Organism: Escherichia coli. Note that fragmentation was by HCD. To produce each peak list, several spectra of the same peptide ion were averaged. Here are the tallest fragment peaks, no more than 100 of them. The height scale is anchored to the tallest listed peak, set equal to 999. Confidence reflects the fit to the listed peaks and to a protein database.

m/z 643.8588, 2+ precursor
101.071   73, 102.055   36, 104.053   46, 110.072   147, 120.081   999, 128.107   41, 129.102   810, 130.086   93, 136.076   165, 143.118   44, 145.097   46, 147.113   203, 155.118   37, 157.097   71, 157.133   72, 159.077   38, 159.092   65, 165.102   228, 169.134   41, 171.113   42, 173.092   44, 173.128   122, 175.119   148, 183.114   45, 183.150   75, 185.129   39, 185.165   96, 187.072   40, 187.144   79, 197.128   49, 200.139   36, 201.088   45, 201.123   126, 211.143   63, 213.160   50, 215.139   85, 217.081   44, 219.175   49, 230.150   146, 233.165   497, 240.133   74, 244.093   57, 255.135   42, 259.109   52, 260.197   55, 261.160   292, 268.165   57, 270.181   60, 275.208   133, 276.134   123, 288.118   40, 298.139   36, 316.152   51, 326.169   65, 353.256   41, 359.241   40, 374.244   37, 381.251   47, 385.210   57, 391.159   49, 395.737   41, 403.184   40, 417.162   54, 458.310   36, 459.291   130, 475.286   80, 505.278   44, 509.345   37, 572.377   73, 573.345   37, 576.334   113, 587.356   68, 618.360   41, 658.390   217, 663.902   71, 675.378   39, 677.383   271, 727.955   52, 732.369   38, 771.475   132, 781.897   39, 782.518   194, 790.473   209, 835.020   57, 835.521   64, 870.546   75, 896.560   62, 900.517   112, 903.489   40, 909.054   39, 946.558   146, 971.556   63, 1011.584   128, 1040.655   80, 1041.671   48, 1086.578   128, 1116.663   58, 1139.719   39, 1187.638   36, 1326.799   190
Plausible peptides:
  FQDNPLLAQLK, 99%
Modified residues: none | Formula: C59H95N15O17 | Monoisotopic mass: 1285.7030 Da | Share of listed intensity explained: 30% | Bond coverage: 7 of 10 | Species: Escherichia coli
Ion assignments: 147.113 is y1 +K; 260.197 is y2 +L; 459.291 is y4 +AQ; 572.377 is y5 +L; 782.518 is y7 +PL; 896.560 is y8 +N; 1011.584 is y9 +D; 276.134 is b2 +FQ; 391.159 is b3 +D; 129.102 is y1-18; 130.086 is y1-17; 259.109 is b2-17; 101.071 is immonium Q; 120.081 is immonium F